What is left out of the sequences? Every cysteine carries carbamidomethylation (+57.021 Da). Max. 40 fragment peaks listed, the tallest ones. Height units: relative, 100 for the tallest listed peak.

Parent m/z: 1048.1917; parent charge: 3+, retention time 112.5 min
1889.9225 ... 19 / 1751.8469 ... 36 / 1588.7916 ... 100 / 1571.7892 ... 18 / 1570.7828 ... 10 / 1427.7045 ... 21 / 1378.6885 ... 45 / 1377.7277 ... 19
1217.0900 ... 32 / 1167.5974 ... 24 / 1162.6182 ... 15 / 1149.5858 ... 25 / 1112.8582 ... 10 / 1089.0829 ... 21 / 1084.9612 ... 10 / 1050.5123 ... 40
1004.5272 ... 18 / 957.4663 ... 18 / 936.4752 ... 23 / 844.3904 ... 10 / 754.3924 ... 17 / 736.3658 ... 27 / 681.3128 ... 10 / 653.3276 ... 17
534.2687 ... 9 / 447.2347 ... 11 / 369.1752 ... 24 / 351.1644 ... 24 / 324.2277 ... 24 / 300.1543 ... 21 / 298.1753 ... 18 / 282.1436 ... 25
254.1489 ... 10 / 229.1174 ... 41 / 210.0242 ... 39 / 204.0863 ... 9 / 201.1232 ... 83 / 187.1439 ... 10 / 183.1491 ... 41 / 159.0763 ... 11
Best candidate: unknown
Neutral mass: 3141.553 Da

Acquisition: Sample origin: Salmo salar. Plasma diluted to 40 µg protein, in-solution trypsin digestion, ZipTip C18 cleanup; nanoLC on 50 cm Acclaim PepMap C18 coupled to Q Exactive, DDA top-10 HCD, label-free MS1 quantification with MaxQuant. Conditions of this sample: material: blood plasma. Digestion enzyme: trypsin. Data were collected on Q Exactive.